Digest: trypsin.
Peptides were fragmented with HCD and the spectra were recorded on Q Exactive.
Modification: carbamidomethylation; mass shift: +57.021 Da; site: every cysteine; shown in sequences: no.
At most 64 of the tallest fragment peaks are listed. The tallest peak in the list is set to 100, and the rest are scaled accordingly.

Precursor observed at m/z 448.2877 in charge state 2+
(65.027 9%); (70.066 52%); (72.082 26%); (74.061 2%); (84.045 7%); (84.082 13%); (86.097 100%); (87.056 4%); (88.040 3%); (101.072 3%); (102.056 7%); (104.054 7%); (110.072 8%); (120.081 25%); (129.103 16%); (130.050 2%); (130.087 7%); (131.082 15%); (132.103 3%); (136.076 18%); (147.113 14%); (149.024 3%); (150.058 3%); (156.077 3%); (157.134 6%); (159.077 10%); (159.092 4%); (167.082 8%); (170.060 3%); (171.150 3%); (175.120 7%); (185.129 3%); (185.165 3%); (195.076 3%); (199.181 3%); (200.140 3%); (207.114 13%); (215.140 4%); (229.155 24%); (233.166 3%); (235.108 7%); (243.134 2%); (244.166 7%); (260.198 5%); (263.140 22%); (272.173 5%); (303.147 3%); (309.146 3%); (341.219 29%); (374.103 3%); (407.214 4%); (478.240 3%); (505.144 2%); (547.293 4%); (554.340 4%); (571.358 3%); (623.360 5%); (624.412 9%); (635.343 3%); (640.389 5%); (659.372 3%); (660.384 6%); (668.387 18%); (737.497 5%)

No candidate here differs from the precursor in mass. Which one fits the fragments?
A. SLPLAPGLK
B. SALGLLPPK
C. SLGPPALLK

B, SALGLLPPK. b and y ions that find a matching peak: 2 for A, 6 for B and 2 for C.

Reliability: secure, 99%
Annotated peaks: 70.066 Imm-P | 84.082 Imm-K-NH3 | 86.097 Imm-L/I | 129.103 y1-H2O | 130.087 y1-NH3 | 131.082 a2 | 147.113 y1 | 157.134 internal AL-CO | 159.077 b2 | 185.129 internal AL | 244.166 y2 | 341.219 y3 | 624.412 y6 | 737.497 y7